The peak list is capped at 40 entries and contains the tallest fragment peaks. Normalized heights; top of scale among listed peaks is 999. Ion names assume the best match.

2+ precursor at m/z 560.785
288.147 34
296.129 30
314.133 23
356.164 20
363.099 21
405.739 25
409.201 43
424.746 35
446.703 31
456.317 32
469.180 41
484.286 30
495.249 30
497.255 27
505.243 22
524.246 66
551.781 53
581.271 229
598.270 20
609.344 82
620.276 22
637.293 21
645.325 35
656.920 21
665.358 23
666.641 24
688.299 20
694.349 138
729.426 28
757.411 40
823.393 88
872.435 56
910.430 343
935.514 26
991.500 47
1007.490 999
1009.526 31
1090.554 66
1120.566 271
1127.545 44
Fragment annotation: 314.13 (PSE internal); 409.20 (b4-H2O+); 446.70 (y8-H2O++); 524.25 (y4+); 551.78 (precursor-H2O++); 581.27 (y5+); 694.35 (y6+); 823.39 (y7+); 910.43 (y8+); 1007.49 (y9+); 1120.57 (precursor+)
Possible sequences:
- IPSELGYGER (firm)
Theoretical neutral mass: 1119.5560 Da
Matched intensity: 71%
Bond coverage: 6 of 9
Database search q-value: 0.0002
Precursor neutral mass: 1119.555 Da
Cleavage: one end was not made by the enzyme

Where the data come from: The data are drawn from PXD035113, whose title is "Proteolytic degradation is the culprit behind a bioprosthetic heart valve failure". This one is from Homo sapiens. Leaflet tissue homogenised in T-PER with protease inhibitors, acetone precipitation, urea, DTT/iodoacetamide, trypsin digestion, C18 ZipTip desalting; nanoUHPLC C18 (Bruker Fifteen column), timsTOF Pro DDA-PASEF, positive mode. Digestion of the proteins employed trypsin.